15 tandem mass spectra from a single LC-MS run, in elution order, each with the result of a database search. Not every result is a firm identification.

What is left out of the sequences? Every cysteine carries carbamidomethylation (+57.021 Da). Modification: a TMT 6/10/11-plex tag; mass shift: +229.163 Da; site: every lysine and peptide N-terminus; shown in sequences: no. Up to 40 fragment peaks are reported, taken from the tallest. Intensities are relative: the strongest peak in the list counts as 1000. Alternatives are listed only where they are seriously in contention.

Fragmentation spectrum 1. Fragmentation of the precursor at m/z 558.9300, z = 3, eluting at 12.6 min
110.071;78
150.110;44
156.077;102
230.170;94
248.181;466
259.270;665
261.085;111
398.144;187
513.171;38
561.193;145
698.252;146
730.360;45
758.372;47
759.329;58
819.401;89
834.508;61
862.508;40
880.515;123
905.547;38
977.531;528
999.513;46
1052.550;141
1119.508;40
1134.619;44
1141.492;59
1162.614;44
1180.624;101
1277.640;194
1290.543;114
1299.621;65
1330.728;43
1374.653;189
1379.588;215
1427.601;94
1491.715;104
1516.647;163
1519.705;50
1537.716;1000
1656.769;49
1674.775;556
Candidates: unassigned

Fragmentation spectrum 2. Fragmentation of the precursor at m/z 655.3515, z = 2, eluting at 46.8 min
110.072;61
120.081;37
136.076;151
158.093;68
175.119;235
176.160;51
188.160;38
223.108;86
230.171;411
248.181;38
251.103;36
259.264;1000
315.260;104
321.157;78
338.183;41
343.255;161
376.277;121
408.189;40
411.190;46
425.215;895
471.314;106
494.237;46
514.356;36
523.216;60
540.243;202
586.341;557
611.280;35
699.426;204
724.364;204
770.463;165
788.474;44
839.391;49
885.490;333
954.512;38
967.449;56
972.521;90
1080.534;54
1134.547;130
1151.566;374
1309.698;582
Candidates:
1) IADINESYR: 0.65
2) something else: 0.35
Interpreted peaks: [(175.119, "y1"), (338.183, "y2"), (425.215, "y3"), (967.449, "y8"), (343.255, "b1"), (885.490, "b6"), (972.521, "b7"), (158.093, "y1-NH3"), (321.157, "y2-NH3"), (408.189, "y3-NH3"), (954.512, "b7-H2O"), (315.260, "a1"), (1309.698, "p"), (136.076, "immonium Y"), (230.171, "intact tag")]

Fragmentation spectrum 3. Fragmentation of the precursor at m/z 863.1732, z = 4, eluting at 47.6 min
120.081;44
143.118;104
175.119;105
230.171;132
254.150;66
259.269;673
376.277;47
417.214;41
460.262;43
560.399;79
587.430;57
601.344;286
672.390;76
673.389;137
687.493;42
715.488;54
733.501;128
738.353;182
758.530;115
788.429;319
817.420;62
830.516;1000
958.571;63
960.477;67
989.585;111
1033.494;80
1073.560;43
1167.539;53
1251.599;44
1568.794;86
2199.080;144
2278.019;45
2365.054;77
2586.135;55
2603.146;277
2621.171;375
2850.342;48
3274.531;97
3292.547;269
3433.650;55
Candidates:
1) KQNQQS(ph)AAGQGQFGTEFASETDAQQVR: 0.45
2) KQNQQSAAGQGQFGT(ph)EFASETDAQQVR: 0.45
These differ only in where the modification sits.
From protein: Small, acid-soluble spore protein gamma-type (P84585); Protein's organism: Bacillus subtilis
Interpreted peaks under the best match: [(175.119, "y1"), (601.344, "y5"), (817.420, "y7"), (1033.494, "y9"), (1251.599, "y11"), (587.430, "b1"), (715.488, "b2"), (2199.080, "b16"), (2603.146, "y24-H2O"), (687.493, "a2"), (120.081, "immonium F"), (230.171, "intact tag")]

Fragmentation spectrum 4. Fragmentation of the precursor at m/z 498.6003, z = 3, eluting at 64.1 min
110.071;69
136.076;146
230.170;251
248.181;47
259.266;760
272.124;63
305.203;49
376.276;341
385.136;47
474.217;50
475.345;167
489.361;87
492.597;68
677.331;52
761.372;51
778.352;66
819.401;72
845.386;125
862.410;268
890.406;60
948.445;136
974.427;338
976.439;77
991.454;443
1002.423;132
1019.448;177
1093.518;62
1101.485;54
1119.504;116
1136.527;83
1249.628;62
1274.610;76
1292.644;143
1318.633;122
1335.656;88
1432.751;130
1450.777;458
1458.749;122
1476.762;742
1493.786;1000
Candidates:
1) FFS(ph)AGADIK: 0.35
2) something else: 0.65
Interpreted peaks: [(376.276, "y1"), (489.361, "y2"), (890.406, "b6"), (862.410, "a6"), (492.597, "p-H2O³⁺"), (1493.786, "p"), (230.170, "intact tag")]

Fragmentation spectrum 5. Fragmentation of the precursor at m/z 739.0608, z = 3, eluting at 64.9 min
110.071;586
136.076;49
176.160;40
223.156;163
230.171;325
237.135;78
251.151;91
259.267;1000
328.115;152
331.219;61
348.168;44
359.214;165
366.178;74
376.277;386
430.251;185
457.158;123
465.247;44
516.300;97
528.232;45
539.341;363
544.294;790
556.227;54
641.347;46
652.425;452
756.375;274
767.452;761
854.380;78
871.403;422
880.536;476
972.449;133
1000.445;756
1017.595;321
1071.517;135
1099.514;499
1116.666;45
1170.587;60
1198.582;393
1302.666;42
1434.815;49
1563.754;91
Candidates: not identified
Some peaks fit a peptide that may have been co-isolated: EANPNDEVVHIDLYK [z=3] - y1 376.277, b2 430.251, y2 539.341, b3 544.294, b4 641.347, y3 652.425, y4 767.452, y5 880.536, y6 1017.595, y7 1116.666

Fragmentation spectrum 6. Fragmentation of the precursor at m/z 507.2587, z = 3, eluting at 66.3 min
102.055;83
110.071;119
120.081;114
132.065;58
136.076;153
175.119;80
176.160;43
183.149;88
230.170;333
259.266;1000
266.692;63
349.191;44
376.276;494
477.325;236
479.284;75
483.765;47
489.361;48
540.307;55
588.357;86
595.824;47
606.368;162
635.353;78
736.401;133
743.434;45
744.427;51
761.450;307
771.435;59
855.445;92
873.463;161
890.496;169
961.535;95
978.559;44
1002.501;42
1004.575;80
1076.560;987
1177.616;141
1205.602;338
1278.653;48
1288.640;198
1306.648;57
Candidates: unassigned

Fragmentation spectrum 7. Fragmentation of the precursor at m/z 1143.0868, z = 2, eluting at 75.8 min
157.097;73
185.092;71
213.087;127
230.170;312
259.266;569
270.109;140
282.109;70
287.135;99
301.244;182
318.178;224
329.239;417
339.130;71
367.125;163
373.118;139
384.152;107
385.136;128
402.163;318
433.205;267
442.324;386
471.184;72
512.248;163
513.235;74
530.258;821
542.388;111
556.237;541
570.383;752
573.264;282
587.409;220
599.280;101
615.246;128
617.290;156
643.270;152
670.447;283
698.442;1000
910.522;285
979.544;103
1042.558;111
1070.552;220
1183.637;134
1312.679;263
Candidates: unassigned

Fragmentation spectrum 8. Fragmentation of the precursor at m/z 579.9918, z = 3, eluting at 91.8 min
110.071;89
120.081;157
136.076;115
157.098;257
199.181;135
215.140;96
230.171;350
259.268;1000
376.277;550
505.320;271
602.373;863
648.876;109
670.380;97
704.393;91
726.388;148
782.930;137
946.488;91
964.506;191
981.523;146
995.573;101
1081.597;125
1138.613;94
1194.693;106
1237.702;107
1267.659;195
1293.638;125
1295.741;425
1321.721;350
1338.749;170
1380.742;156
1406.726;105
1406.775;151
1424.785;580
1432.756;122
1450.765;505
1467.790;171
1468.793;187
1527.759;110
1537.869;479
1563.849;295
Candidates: no confident match

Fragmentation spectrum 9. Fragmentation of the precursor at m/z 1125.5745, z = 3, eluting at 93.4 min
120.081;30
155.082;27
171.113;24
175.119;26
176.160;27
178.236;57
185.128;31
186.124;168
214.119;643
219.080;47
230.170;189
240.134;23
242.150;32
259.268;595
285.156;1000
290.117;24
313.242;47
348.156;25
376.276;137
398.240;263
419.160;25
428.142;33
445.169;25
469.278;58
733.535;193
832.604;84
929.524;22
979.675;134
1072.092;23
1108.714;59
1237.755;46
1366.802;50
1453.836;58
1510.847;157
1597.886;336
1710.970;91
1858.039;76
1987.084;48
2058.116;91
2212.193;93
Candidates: unidentified

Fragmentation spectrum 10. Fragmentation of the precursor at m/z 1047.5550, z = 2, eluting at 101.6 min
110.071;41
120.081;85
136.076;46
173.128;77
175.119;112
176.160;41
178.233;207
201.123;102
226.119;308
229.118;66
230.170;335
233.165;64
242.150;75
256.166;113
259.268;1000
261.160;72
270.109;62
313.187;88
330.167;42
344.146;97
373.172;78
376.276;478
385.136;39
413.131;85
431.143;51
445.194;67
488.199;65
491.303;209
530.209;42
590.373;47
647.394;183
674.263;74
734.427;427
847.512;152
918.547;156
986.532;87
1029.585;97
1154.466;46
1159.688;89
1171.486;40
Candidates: unassigned

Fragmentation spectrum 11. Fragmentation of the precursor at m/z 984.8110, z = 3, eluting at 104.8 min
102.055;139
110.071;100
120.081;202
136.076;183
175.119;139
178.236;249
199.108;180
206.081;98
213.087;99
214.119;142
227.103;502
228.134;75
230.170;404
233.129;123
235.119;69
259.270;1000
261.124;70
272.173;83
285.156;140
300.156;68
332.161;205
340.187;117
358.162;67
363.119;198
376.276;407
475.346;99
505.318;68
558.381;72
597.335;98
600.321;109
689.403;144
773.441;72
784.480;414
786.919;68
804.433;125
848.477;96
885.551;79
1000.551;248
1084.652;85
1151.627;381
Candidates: unknown

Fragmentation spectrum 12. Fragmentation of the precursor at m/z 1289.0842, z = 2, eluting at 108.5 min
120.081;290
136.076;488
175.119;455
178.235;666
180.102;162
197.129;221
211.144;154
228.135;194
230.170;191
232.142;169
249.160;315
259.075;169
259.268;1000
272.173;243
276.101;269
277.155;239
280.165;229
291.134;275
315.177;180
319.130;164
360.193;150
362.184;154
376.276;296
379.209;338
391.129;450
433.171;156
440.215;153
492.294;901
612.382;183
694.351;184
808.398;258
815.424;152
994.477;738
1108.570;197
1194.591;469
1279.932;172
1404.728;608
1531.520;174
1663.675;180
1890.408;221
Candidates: no reliable match

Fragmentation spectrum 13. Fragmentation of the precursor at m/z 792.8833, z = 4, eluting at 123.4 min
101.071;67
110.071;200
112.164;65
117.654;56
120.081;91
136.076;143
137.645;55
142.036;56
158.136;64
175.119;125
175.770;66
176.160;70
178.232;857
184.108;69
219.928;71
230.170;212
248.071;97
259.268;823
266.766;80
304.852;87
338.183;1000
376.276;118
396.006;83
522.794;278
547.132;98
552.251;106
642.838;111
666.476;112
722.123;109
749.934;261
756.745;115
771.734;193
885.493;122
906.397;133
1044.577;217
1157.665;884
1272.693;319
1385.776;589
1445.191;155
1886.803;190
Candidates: unidentified

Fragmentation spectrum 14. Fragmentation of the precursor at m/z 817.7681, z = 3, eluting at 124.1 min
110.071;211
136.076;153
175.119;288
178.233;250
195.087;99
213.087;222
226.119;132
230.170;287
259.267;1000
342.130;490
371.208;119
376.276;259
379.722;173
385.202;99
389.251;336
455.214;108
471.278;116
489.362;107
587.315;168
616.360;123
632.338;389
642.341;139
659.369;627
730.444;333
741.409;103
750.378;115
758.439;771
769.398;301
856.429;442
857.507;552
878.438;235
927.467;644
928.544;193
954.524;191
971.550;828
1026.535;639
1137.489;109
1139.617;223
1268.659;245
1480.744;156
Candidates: none found

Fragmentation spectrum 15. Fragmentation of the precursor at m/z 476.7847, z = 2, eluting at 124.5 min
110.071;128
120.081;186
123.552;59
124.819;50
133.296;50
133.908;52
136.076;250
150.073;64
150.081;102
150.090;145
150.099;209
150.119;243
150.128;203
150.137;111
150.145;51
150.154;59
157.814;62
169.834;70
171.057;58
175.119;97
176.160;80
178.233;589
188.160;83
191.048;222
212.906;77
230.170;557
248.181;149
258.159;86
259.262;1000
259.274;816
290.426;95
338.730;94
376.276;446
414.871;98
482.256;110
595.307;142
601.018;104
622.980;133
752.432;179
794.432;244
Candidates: no peptide assigned

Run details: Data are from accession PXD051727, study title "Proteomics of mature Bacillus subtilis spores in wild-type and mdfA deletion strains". Organism(s): Bacillus subtilis PY79. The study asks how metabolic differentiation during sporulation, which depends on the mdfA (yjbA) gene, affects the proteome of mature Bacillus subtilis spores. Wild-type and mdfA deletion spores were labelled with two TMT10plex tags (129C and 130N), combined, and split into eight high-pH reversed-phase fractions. Sample details: strain: PY79; material: mature spores; extract: high pH reversed-phase peptide fraction; fraction: 2. Protease: trypsin. Instrument: Orbitrap Fusion.